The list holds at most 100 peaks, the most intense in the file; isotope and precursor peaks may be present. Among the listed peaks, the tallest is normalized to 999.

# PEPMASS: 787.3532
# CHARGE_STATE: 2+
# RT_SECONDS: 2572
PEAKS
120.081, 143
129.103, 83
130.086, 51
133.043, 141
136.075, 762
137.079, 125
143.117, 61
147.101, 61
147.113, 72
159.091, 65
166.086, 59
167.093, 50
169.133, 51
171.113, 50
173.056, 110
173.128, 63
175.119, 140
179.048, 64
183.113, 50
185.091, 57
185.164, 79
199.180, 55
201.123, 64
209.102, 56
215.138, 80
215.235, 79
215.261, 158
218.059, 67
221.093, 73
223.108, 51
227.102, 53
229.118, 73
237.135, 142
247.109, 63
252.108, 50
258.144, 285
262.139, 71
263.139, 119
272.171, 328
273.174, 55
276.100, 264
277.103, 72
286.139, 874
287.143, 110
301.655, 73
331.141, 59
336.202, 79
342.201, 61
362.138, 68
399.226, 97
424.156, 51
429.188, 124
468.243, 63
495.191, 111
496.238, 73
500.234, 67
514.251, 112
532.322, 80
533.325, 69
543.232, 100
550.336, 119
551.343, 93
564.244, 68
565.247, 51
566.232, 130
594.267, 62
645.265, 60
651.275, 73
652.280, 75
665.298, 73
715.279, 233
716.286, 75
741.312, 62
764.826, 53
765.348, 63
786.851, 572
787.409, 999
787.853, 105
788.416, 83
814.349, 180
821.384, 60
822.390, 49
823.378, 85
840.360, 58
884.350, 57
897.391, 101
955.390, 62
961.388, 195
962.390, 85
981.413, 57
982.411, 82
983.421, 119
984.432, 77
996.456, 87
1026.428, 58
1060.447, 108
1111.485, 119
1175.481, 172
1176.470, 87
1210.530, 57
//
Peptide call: DGLLDVM(ox)VGDNHAAM
Chance of being right: 0.99
Mods: oxidation on M7 | Chemical formula: C64H104N18O24S2 | Calculated mass: 1572.6912 Da | Share of listed intensity explained: 29% | Protein match: Mucin-2 (Fcgbpl1, E9PVG8) | Residues: 2529-2543 | Protein's organism: Mus musculus | Observed mass: 1572.692 Da | Peptide ends: one end was not made by the enzyme | Order taken from the database: D1-G2, G9-D10, H12-A13, A14-M15
Identified fragments: [(173.06, "b2"), (221.09, "y2"), (258.14, "a3"), (286.14, "b3"), (287.14, "b3 13C"), (342.20, "internal LLD"), (362.14, "internal DVM(ox)"), (399.23, "b4"), (424.16, "internal GDNH"), (429.19, "y4"), (496.24, "b5-H2O"), (514.25, "b5"), (543.23, "y5"), (715.28, "y7"), (716.29, "y7 13C"), (814.35, "y8"), (897.39, "y9-CH4SO"), (961.39, "y9"), (962.39, "y9 13C"), (996.46, "y10-CH4SO"), (1060.45, "y10"), (1111.49, "y11-CH4SO"), (1175.48, "y11")]

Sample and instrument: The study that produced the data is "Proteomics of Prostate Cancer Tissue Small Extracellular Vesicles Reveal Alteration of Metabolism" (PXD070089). Sample: Mus musculus. Sample details: material: prostate tissue small extracellular vesicles; extract: ultracentrifugation with iodixanol density cushion. The peptides come from proteins digested with trypsin. Instrument and fragmentation method: Q Exactive HF, HCD.